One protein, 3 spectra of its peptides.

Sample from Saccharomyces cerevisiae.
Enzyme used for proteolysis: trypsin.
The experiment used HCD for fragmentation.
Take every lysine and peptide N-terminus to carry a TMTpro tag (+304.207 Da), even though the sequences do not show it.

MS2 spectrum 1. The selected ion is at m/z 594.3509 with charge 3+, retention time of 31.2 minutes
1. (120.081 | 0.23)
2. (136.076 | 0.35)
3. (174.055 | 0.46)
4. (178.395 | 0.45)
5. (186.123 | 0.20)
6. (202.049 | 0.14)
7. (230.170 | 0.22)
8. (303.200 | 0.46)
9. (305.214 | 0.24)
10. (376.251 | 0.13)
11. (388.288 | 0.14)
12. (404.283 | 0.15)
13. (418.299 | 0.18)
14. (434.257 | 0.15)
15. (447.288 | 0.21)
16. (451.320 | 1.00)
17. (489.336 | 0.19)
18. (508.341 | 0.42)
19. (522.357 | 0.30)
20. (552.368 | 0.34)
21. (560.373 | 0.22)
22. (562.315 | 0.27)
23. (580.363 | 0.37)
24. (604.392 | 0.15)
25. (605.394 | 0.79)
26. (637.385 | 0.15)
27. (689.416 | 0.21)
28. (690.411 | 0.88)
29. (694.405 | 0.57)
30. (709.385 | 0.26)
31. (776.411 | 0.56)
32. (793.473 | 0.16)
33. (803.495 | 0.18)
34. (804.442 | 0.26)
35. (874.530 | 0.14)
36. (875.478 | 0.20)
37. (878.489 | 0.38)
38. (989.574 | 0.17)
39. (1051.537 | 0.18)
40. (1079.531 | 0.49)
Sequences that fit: {"LASNLANVGDAK": "confident"}
Interpreted peaks:
1. (120.081 | 0.23) <none>
2. (136.076 | 0.35) <none>
3. (174.055 | 0.46) <none>
4. (178.395 | 0.45) <none>
5. (186.123 | 0.20) <none>
6. (202.049 | 0.14) <none>
7. (230.170 | 0.22) <none>
8. (303.200 | 0.46) <none>
9. (305.214 | 0.24) <intact tag>
10. (376.251 | 0.13) <none>
11. (388.288 | 0.14) <none>
12. (404.283 | 0.15) <none>
13. (418.299 | 0.18) <b1>
14. (434.257 | 0.15) <none>
15. (447.288 | 0.21) <none>
16. (451.320 | 1.00) <y1>
17. (489.336 | 0.19) <b2>
18. (508.341 | 0.42) <none>
19. (522.357 | 0.30) <y2>
20. (552.368 | 0.34) <none>
21. (560.373 | 0.22) <none>
22. (562.315 | 0.27) <none>
23. (580.363 | 0.37) <none>
24. (604.392 | 0.15) <none>
25. (605.394 | 0.79) <none>
26. (637.385 | 0.15) <y3>
27. (689.416 | 0.21) <none>
28. (690.411 | 0.88) <b4>
29. (694.405 | 0.57) <y4>
30. (709.385 | 0.26) <none>
31. (776.411 | 0.56) <none>
32. (793.473 | 0.16) <y5>
33. (803.495 | 0.18) <b5>
34. (804.442 | 0.26) <none>
35. (874.530 | 0.14) <b6>
36. (875.478 | 0.20) <none>
37. (878.489 | 0.38) <none>
38. (989.574 | 0.17) <none>
39. (1051.537 | 0.18) <none>
40. (1079.531 | 0.49) <none>

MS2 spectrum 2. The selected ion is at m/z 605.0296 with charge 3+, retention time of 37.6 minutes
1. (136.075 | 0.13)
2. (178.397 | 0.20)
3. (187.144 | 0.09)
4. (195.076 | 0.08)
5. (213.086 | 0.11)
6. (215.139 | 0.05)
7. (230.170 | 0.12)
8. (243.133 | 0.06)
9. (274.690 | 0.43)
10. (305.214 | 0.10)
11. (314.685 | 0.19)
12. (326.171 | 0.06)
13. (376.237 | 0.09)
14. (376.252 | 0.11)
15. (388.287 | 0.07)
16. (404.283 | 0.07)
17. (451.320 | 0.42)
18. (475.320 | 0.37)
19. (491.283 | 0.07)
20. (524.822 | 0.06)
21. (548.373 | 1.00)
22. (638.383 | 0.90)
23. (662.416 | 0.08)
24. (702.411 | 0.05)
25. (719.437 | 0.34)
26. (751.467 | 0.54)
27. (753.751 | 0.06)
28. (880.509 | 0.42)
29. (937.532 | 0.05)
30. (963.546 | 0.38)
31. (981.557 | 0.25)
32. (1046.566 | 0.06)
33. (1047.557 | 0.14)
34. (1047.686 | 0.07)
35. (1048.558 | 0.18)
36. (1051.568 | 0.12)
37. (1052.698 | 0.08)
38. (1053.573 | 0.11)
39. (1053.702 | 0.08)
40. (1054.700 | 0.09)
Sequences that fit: {"AVYLETIGNPK": "confident"}
Interpreted peaks:
1. (136.075 | 0.13) <immonium Y>
2. (178.397 | 0.20) <none>
3. (187.144 | 0.09) <internal TI-CO>
4. (195.076 | 0.08) <none>
5. (213.086 | 0.11) <none>
6. (215.139 | 0.05) <internal TI>
7. (230.170 | 0.12) <none>
8. (243.133 | 0.06) <internal LE>
9. (274.690 | 0.43) <y2++>
10. (305.214 | 0.10) <intact tag>
11. (314.685 | 0.19) <none>
12. (326.171 | 0.06) <none>
13. (376.237 | 0.09) <none>
14. (376.252 | 0.11) <b1>
15. (388.287 | 0.07) <none>
16. (404.283 | 0.07) <none>
17. (451.320 | 0.42) <y1>
18. (475.320 | 0.37) <b2>
19. (491.283 | 0.07) <none>
20. (524.822 | 0.06) <none>
21. (548.373 | 1.00) <y2>
22. (638.383 | 0.90) <b3>
23. (662.416 | 0.08) <y3>
24. (702.411 | 0.05) <y4-NH3>
25. (719.437 | 0.34) <y4>
26. (751.467 | 0.54) <b4>
27. (753.751 | 0.06) <none>
28. (880.509 | 0.42) <b5>
29. (937.532 | 0.05) <none>
30. (963.546 | 0.38) <b6-H2O>
31. (981.557 | 0.25) <b6>
32. (1046.566 | 0.06) <none>
33. (1047.557 | 0.14) <none>
34. (1047.686 | 0.07) <none>
35. (1048.558 | 0.18) <none>
36. (1051.568 | 0.12) <none>
37. (1052.698 | 0.08) <none>
38. (1053.573 | 0.11) <none>
39. (1053.702 | 0.08) <none>
40. (1054.700 | 0.09) <none>

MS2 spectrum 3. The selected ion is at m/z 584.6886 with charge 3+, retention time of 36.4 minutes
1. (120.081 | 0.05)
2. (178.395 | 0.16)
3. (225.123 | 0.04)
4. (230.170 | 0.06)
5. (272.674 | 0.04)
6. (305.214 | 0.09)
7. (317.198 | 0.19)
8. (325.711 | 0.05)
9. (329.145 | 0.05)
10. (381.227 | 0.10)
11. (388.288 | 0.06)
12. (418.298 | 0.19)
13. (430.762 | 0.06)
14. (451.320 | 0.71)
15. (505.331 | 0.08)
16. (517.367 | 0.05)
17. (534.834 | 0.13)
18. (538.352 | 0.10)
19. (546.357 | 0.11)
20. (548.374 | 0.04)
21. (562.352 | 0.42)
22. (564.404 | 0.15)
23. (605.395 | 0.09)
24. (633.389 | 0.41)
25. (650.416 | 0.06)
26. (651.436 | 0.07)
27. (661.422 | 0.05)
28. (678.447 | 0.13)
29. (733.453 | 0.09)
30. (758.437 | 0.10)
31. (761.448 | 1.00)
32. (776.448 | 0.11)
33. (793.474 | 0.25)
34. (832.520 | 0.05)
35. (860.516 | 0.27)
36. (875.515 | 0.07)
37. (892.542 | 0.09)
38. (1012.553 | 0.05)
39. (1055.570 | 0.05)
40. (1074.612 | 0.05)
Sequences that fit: {"LSGAQVVDNLK": "confident"}
Interpreted peaks:
1. (120.081 | 0.05) <none>
2. (178.395 | 0.16) <none>
3. (225.123 | 0.04) <none>
4. (230.170 | 0.06) <none>
5. (272.674 | 0.04) <none>
6. (305.214 | 0.09) <intact tag>
7. (317.198 | 0.19) <none>
8. (325.711 | 0.05) <none>
9. (329.145 | 0.05) <internal VDN>
10. (381.227 | 0.10) <none>
11. (388.288 | 0.06) <none>
12. (418.298 | 0.19) <b1>
13. (430.762 | 0.06) <none>
14. (451.320 | 0.71) <y1>
15. (505.331 | 0.08) <b2>
16. (517.367 | 0.05) <none>
17. (534.834 | 0.13) <none>
18. (538.352 | 0.10) <none>
19. (546.357 | 0.11) <none>
20. (548.374 | 0.04) <none>
21. (562.352 | 0.42) <b3>
22. (564.404 | 0.15) <y2>
23. (605.395 | 0.09) <a4>
24. (633.389 | 0.41) <b4>
25. (650.416 | 0.06) <none>
26. (651.436 | 0.07) <none>
27. (661.422 | 0.05) <y3-NH3>
28. (678.447 | 0.13) <y3>
29. (733.453 | 0.09) <a5>
30. (758.437 | 0.10) <none>
31. (761.448 | 1.00) <b5>
32. (776.448 | 0.11) <y4-NH3>
33. (793.474 | 0.25) <y4>
34. (832.520 | 0.05) <a6>
35. (860.516 | 0.27) <b6>
36. (875.515 | 0.07) <y5-NH3>
37. (892.542 | 0.09) <y5>
38. (1012.553 | 0.05) <none>
39. (1055.570 | 0.05) <none>
40. (1074.612 | 0.05) <b8>

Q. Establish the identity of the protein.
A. Homocysteine/cysteine synthase (MET17, P06106).

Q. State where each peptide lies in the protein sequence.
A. AVYLETIGNPK (150-160), LSGAQVVDNLK (364-374), LASNLANVGDAK (375-386).

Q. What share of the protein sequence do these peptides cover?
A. The peptides cover 34 of the 444 residues, i.e. 8%.